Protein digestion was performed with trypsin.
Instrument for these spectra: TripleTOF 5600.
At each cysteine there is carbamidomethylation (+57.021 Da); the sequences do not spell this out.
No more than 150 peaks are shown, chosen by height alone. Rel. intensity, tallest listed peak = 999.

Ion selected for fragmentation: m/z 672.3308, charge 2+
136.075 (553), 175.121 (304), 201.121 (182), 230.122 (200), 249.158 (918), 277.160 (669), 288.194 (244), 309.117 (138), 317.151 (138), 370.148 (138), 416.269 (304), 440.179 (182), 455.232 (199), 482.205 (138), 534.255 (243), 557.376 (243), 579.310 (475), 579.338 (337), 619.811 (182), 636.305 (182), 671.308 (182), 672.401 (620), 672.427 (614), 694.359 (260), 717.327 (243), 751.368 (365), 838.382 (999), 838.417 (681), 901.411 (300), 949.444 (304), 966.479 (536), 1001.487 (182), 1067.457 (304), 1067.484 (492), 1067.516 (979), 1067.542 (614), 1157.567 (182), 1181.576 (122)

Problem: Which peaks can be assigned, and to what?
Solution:
  136.075 Y immonium
  175.121 y1
  249.158 a2
  277.160 b2
  317.151 int(TQS)
  416.269 y3
  534.255 y9++
  579.338 y4
  694.359 y5
  751.368 y6
  838.417 y7
  949.444 y8-NH3
  966.479 y8
  1067.516 y9

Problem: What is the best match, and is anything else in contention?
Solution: YITQSGDYQLR, very high

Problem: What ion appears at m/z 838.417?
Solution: The peak at m/z 838.417 belongs to y7, i.e. the last 7 residues (SGDYQLR), charge 1+.

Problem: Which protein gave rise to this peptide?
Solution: AP-1 complex subunit mu-2 (AP1M2, Q9Y6Q5), residues 411 to 421.

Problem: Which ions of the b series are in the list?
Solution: b2.

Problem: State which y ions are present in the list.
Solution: y1, y3, y4, y5, y6, y7, y8 and y9.